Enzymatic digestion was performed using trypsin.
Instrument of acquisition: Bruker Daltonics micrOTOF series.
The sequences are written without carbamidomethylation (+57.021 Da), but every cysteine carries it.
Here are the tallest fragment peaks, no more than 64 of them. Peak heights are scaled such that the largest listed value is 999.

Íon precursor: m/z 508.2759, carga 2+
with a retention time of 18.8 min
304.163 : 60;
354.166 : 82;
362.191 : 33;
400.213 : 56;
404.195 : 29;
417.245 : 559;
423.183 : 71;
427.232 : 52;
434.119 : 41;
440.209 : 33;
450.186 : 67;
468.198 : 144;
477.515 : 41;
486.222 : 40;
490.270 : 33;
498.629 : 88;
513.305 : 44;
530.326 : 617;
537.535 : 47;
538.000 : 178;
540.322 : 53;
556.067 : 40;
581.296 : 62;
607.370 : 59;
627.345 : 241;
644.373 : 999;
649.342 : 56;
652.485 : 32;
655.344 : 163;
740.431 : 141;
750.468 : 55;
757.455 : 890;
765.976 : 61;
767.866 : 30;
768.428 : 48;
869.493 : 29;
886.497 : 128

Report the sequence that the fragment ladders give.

The neutral mass is 1014.537 Da for the 2+ precursor at m/z 508.2759.

The y ladder begins at 19.018 (water plus a proton) and is read from the C-terminus:
y2 304.163: +285.145 = possibly E + R, or V + W
y3 417.245: +113.082 = L/I
y4 530.326: +113.081 = L/I
y5 644.373: +114.047 = N
y6 757.455: +113.082 = L/I
y7 886.497: +129.042 = E
How far from the last y ion to MH+? 129.05 = E

Putting the steps together: EELNLL[285.145 Da]. This is not a full sequence. L is written for L/I.

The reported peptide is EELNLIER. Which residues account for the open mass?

285.145 = ER (calculated 285.144)
Whole peptide: calculated 1014.535 Da, measured 1014.537.

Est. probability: 99%
Fragment ions: 304.163 [y2] | 354.166 [b3-H2O] | 400.213 [y3-NH3] | 417.245 [y3] | 486.222 [b4] | 513.305 [y4-NH3] | 530.326 [y4] | 581.296 [b5-H2O] | 627.345 [y5-NH3] | 644.373 [y5] | 740.431 [y6-NH3] | 757.455 [y6] | 886.497 [y7]